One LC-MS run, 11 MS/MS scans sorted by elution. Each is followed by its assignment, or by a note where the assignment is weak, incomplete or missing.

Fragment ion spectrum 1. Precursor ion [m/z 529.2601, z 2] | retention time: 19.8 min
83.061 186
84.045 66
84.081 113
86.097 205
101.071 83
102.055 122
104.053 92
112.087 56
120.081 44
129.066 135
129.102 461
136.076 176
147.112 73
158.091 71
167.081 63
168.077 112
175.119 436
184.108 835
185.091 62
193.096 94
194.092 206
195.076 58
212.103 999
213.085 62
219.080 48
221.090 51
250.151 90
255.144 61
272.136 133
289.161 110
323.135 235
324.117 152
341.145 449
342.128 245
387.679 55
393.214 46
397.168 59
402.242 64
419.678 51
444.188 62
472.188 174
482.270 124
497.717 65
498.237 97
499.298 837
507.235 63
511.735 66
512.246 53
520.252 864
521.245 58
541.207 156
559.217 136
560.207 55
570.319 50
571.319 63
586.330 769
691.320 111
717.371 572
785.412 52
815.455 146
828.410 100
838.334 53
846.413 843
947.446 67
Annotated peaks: y1 175.119, y2 289.161, y3 402.242, y4 499.298, y4++ 250.151, y5 586.330, y6 717.371, y7 846.413, b2 212.103, b3 341.145, b4 472.188, b5 559.217, y1-NH3 158.091, y2-NH3 272.136, y4-NH3 482.270, y7-H2O 828.410, b2-H2O 194.092, b2-NH3 195.076, b3-H2O 323.135, b3-NH3 324.117, b5-H2O 541.207, a1 101.071, a2 184.108, a4 444.188, parent-H2O++ 520.252, int SP-H2O 167.081, int SP 185.091, int T(-h2o)E 213.085, int MS 219.080, imm E-H2O 84.045, imm L/I 86.097, imm E 102.055, imm M 104.053, imm R-NH3 112.087
Putative IDs:
- QT(-h2o)EMSPLNR	0.90
Molecular formula: C43H72N14O15S
Precursor error: +3.2 ppm
Explained intensity: 76%

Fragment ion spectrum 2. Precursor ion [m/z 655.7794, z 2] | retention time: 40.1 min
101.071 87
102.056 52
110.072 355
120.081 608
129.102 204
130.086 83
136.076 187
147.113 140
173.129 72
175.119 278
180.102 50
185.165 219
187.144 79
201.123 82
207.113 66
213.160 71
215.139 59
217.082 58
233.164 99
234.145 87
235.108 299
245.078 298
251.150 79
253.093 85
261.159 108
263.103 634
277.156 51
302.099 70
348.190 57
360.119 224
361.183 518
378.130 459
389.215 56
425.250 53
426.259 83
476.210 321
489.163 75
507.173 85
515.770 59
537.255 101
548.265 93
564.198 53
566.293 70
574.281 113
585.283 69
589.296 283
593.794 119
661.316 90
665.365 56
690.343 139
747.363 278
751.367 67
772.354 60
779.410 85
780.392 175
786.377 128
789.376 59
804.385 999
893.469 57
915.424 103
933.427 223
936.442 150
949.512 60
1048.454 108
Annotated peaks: y1 175.119, y3 361.183, y4 476.210, y5 589.296, y6 690.343, y7 747.363, y8 804.385, y9 933.427, y10 1048.454, b2 263.103, b3 378.130, b4 507.173, b5 564.198, y8-H2O 786.377, y9-H2O 915.424, b3-H2O 360.119, b4-H2O 489.163, a2 235.108, int TI-CO 187.144, int TI 215.139, int DE-CO 217.082, int DE 245.078, int DEG 302.099, imm E 102.056, imm F 120.081
Putative IDs:
- S(fo)FDEGGTIDGER	0.65
- (fo)-SFDEGGTIDGER	0.20
The fragments leave the site open.

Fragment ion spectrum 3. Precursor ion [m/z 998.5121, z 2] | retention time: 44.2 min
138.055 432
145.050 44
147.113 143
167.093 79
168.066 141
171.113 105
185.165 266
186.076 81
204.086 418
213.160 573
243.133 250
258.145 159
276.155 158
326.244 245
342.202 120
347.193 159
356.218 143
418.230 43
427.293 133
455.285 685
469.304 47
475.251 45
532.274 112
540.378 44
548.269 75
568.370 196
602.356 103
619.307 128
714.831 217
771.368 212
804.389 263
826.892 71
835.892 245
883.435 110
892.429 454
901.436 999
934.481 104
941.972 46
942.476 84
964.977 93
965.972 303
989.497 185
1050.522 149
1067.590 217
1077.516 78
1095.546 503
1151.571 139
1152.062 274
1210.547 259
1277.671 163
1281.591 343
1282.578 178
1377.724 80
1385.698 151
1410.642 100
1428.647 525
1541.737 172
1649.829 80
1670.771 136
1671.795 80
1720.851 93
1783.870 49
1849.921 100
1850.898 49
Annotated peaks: y1 147.113, y2 276.155, y3 347.193, y4 418.230, y5 475.251, y6 532.274, y7 619.307, y9 804.389, y10 901.436, y11++ 548.269, y12 1210.547, y13 1281.591, y14 1428.647, y14++ 714.831, y15 1541.737, y15++ 771.368, y16 1670.771, y16++ 835.892, y17 1783.870, y17++ 892.429, y18++ 941.972, b2 213.160, b3 326.244, b4 455.285, b5 568.370, b12 1377.724, b16 1649.829, b17 1720.851, b18 1849.921, y2-H2O 258.145, y10-H2O 883.435, y11-H2O 1077.516, y14-H2O 1410.642, y16-H2O++ 826.892, a2 185.165, a4 427.293, a5 540.378, parent-H2O++ 989.497, int IE 243.133, int VIE 342.202, int IEI 356.218, y18++ isotope 942.476
Putative IDs:
- LVIEIFADH(cam)PGQSGGAAEK	0.75

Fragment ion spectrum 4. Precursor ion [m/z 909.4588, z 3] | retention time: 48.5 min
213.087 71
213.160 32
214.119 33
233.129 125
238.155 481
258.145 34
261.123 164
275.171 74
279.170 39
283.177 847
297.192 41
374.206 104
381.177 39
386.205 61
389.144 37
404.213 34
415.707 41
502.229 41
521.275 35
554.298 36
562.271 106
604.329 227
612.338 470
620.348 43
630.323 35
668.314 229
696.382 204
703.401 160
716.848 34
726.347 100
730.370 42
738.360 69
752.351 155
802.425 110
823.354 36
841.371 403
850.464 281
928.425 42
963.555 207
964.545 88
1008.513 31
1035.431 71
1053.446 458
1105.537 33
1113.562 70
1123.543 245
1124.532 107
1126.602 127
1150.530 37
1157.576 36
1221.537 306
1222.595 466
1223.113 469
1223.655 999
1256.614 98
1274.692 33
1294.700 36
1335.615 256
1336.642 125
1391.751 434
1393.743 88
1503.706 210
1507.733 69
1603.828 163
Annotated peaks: y2 275.171, y3 404.213, y5 604.329, y6 703.401, y7 850.464, y8 963.555, y9 1126.602, y10 1223.655, y10++ 612.338, y11 1294.700, y12 1391.751, y12++ 696.382, y14 1603.828, y14++ 802.425, y22++ 1222.595, b2 283.177, b9 1008.513, b10 1123.543, b10++ 562.271, b12 1335.615, b12++ 668.314, b13++ 716.848, b14 1503.706, b14++ 752.351, b20++ 1105.537, y2-NH3 258.145, y3-H2O 386.205, int DP 213.087, int PY-CO 233.129, int PY 261.123, int KPA 297.192, int PYL 374.206, int PDPA 381.177, int PYLF 521.275
Putative IDs:
- (cam)-PKPAKQEGDDPDPAPYLFVSLEQK	0.60
- PK(cam)PAKQEGDDPDPAPYLFVSLEQK	0.10
The fragments leave the site open.

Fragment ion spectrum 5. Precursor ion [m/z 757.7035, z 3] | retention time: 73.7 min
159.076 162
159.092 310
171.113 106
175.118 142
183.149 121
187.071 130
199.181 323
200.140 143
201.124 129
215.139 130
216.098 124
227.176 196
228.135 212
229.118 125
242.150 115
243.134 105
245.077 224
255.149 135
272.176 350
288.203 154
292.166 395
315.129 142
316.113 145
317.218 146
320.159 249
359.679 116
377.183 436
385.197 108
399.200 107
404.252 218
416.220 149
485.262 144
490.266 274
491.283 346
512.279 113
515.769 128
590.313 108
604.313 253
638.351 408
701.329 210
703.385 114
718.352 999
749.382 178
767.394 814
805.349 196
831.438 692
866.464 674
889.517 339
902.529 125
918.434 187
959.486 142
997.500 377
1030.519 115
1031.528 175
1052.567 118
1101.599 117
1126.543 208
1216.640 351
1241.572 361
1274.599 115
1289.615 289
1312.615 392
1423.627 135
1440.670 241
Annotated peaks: y3 317.218, y4 404.252, y5 491.283, y6 638.351, y7 767.394, y8 866.464, y9 997.500, y10 1126.543, y11 1241.572, y12 1312.615, y13 1440.670, b2 320.159, b3 377.183, b4 490.266, b5 604.313, b6 718.352, b7 831.438, b8 959.486, b9 1030.519, b11 1274.599, y7-H2O 749.382, y13-NH3 1423.627, b6-NH3 701.329, a2 292.166, int AD-CO 159.076, int GL 171.113, int AD 187.071, int LN-CO 200.140, int VE-CO 201.124, int LN 228.135, int VE 229.118, int IQ 242.150, int DE 245.077, int QAD 315.129, int ADE 316.113, int GLNN 399.200
Putative IDs:
- (cam)-VYGLNNIQADEMVEFSSGLK	0.60

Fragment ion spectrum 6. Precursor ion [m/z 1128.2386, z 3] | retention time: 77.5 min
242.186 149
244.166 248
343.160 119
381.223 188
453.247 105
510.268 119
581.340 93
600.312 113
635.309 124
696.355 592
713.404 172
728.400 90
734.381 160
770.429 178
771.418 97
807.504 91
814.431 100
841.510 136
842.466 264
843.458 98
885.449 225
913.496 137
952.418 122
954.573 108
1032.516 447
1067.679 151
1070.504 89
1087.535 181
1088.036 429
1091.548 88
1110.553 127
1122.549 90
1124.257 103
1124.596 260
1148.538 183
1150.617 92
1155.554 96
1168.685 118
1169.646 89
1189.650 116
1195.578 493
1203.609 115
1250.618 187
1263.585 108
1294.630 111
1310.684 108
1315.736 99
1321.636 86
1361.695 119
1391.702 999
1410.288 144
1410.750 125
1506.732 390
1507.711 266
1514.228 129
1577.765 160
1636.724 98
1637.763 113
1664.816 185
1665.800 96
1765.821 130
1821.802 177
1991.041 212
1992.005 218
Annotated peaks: y2 244.166, y3 381.223, y4 510.268, y6 770.429, y7 885.449, y8 1032.516, y9 1195.578, y10 1294.630, y11 1391.702, y11++ 696.355, y12 1506.732, y13 1577.765, y14 1664.816, y15 1765.821, y27++ 1514.228, b8 807.504, b9 954.573, b10 1067.679, b19 1991.041, int LK 242.186, int PGGQL 453.247, int PGGQLF 600.312
Putative IDs:
- LLKPGGQLFLTFGDETSADPVYFDFLEHPK with an M+1 precursor	0.99
Molecular formula: C160H233N35O46
Explained intensity: 49%

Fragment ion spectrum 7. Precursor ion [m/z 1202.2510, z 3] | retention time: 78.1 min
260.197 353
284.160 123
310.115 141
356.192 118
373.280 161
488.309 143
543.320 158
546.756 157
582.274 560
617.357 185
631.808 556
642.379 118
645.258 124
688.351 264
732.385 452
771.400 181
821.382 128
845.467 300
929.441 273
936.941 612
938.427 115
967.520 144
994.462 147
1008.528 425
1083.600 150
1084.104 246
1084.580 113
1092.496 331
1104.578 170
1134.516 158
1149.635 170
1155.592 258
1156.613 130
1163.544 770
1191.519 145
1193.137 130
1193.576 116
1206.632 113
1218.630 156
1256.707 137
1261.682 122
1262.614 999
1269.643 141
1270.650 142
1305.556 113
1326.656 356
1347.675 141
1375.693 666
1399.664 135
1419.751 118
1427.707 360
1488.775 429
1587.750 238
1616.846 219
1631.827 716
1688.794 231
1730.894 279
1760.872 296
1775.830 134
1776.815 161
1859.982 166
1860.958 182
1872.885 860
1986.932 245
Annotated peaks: y2 260.197, y3 373.280, y4 488.309, y5 617.357, y6 732.385, y7 845.467, y8 1008.528, y9 1155.592, y10 1269.643, y11 1326.656, y12 1427.707, y13 1587.750, y14 1688.794, y15 1775.830, y16 1872.885, y16++ 936.941, y17 1986.932, b9 929.441, b10 1092.496, b10++ 546.756, b11 1163.544, b11++ 582.274, b12 1262.614, b12++ 631.808, b13 1375.693, b13++ 688.351, b14 1488.775, b15 1616.846, b16 1730.894, int IQN 356.192, y10 isotope 1270.650
Putative IDs:
- KPDIMADSAYAVLIQNPSTC(cam)TGNFYIDEDILK with an M+2 precursor	0.95
Molecular formula: C159H248N38O53S2
Explained intensity: 67%

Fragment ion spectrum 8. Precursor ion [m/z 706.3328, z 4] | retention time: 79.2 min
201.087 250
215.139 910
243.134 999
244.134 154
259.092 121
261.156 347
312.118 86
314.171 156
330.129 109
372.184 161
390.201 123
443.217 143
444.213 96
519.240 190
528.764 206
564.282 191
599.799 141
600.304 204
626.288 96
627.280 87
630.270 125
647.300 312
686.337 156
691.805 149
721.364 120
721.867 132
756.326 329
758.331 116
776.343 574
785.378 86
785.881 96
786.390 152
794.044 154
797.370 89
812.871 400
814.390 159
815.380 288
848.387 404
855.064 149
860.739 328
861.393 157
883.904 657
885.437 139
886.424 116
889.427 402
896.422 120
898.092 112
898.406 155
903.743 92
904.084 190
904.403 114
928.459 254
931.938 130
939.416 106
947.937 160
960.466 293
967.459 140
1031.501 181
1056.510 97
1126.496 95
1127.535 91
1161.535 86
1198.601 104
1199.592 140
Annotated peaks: y2 261.156, y3 390.201, y4 519.240, y5 647.300, y6 776.343, y7 889.427, y8 960.466, y9 1031.501, y11++ 627.280, y12++ 691.805, y13++ 756.326, y14++ 812.871, y15++ 848.387, y16++ 883.904, y17++ 947.937, y21+++ 794.044, y23+++ 860.739, y24+++ 903.743, b2 243.134, b3 314.171, b4 443.217, b6 686.337, b7 815.380, b8 928.459, b9 1056.510, b9++ 528.764, b10++ 564.282, b11 1198.601, b11++ 599.799, b14++ 785.378, b16++ 896.422, b17++ 931.938, b18++ 967.459, y2-NH3 244.134, y3-H2O 372.184, y5-NH3 630.270, y6-H2O 758.331, y17-NH3++ 939.416, b7-H2O 797.370, a2 215.139, int EA 201.087, int EE 259.092, int EAE-H2O 312.118, int EAE 330.129, b11++ isotope 600.304, b14++ isotope 785.881, y24+++ isotope 904.084
Putative IDs:
- LEAEKDELQAALEEAEAALEQEENK and a sodium ion in place of a proton (+21.982 Da), position not fixed by the fragments	0.90

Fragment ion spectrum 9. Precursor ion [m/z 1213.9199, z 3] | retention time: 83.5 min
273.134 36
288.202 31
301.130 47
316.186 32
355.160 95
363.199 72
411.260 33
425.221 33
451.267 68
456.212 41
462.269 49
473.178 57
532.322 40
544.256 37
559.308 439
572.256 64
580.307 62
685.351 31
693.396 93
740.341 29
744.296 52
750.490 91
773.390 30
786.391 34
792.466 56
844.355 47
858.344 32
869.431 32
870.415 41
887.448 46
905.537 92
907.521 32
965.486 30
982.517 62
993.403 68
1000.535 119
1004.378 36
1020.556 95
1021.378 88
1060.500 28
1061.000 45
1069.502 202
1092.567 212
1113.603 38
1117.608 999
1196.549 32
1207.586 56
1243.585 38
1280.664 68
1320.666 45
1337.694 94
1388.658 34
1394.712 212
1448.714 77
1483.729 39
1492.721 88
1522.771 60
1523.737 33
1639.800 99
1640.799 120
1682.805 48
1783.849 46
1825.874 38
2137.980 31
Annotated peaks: y2 288.202, y3 451.267, y4 580.307, y5 693.396, y6 792.466, y8 1020.556, y9 1117.608, y9++ 559.308, y10 1280.664, y11 1337.694, y12 1394.712, y13 1522.771, y14 1682.805, y15 1783.849, y18 2137.980, y18++ 1069.502, b3 316.186, b8 887.448, b9 1000.535, b10 1113.603, b12 1388.658, y11-NH3 1320.666, y18-H2O++ 1060.500, y18-NH3++ 1061.000, b4-H2O 411.260, b8-H2O 869.431, b8-NH3 870.415, b9-H2O 982.517, b13-H2O 1483.729, parent-H2O+++ 1207.586, int PQE 355.160, int PPMV 425.221, int PQET 456.212, int PQETC(cam)Q 744.296
Putative IDs:
- TITLSEQNLIDC(cam)LPQETC(cam)QGGYPPMVLEYLR with an M+1 precursor	0.99
Molecular formula: C158H252N40O52S3
Explained intensity: 66%

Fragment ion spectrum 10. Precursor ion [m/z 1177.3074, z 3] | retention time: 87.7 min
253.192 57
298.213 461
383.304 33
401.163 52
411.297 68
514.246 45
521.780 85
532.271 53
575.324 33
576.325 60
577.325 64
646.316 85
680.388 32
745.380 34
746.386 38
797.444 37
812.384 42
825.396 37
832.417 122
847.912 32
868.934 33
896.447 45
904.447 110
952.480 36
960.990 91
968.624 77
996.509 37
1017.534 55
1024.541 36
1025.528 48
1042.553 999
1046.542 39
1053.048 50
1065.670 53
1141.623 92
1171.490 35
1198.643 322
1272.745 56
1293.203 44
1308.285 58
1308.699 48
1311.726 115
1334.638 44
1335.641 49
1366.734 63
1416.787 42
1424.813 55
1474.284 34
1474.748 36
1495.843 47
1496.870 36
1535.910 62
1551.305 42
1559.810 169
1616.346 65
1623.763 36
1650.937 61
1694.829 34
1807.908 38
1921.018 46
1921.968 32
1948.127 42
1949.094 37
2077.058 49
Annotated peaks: y9 968.624, y15 1535.910, y16 1650.937, y25++ 1272.745
Putative IDs:
- ALAEC(cam)AAEVAPDALIGIITN(deam)PVNSAVPIAAEVLKK	0.55

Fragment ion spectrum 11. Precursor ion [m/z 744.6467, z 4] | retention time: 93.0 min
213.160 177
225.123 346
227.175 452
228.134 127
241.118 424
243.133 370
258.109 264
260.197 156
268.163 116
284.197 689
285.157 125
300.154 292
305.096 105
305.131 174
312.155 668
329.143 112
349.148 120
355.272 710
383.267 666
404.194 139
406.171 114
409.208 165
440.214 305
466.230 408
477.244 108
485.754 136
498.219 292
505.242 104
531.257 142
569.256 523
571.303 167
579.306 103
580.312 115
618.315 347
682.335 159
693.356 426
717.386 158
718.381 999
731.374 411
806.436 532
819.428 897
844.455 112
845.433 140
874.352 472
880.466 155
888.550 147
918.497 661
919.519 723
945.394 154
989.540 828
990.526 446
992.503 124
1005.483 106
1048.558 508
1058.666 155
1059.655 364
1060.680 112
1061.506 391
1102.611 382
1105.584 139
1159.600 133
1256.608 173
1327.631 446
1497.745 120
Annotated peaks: y2 260.197, y6 718.381, y7 819.428, y8 918.497, y9 989.540, y10 1102.611, b5 531.257, b7 731.374, b8 844.455, b10 1061.506, int GLG 228.134, int LAV 284.197
Putative IDs:
- FGPTQSLIC(cam)GLGAGISEAILAVTPMETIK with an M+1 precursor	0.90
Molecular formula: C132H220N32O41S2
Explained intensity: 29%

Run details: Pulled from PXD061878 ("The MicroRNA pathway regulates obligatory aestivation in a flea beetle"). The sample was obtained from Psylliodes chrysocephalus. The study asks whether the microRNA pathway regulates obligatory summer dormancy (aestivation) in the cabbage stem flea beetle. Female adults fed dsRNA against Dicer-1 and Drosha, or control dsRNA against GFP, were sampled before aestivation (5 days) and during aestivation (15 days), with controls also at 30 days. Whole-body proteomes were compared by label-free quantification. Experimental condition: material: whole body, adult females (pool of 4). Protein digestion was performed with trypsin. For these measurements the instrument was Q Exactive and fragmentation was done by HCD.